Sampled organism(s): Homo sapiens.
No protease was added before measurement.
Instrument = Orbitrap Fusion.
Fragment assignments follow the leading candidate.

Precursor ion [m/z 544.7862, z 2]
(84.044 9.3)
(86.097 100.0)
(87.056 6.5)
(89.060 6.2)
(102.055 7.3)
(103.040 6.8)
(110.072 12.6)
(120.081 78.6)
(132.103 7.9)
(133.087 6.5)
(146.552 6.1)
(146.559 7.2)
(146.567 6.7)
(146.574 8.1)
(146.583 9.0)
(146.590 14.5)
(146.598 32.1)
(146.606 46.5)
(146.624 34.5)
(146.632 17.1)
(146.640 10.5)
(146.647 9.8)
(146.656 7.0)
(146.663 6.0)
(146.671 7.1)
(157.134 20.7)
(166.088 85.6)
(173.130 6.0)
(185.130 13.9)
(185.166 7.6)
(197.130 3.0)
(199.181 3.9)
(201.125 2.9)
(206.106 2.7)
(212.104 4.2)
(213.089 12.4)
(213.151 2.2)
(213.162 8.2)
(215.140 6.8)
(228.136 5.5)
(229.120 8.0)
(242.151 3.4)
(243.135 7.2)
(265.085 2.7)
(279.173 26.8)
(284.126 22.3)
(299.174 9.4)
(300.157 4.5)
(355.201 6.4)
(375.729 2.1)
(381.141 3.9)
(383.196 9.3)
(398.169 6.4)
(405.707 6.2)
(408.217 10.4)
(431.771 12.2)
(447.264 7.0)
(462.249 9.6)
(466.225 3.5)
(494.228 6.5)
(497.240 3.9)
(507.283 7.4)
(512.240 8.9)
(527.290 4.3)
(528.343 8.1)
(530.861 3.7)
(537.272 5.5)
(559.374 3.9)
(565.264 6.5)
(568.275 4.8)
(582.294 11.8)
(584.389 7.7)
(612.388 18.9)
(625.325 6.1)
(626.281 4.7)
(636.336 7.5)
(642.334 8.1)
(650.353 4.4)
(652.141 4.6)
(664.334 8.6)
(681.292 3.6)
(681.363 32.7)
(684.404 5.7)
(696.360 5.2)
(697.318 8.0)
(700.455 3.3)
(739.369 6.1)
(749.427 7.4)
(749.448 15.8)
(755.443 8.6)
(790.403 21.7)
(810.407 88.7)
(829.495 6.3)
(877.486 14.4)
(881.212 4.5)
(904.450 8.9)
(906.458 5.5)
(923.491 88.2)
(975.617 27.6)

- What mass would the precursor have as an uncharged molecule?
  1087.558 Da, i.e. (m/z − 1.00728) × 2.

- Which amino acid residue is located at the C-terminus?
  F, phenylalanine.

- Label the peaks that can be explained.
  166.088: y1 +F
279.173: y2 +L
408.217: y3 +E
507.283: y4 +V
790.403: y7 +PDA
904.450: y8 +N
185.130: b2 +AL
299.174: b3 +N
582.294: b6 +PDA
681.363: b7 +V
810.407: b8 +E
923.491: b9 +L
494.228: b5-NH3
565.264: b6-NH3
664.334: b7-NH3
906.458: b9-NH3
157.134: a2
201.125: int VE-CO
212.104: int NP
213.089: int PD
215.140: int EL-CO
228.136: int LN
229.120: int VE
243.135: int EL
284.126: int PDA
300.157: int AVE
383.196: int PDAV
398.169: int NPDA
512.240: int PDAVE
625.325: int PDAVEL
84.044: imm. E-H2O
86.097: imm. L/I
87.056: imm. N
102.055: imm. E
120.081: imm. F

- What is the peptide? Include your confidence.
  {"ALNPDAVELF": "99%"}

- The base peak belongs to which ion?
  m/z 86.097, ion imm. L/I, the immonium ion of leucine or isoleucine.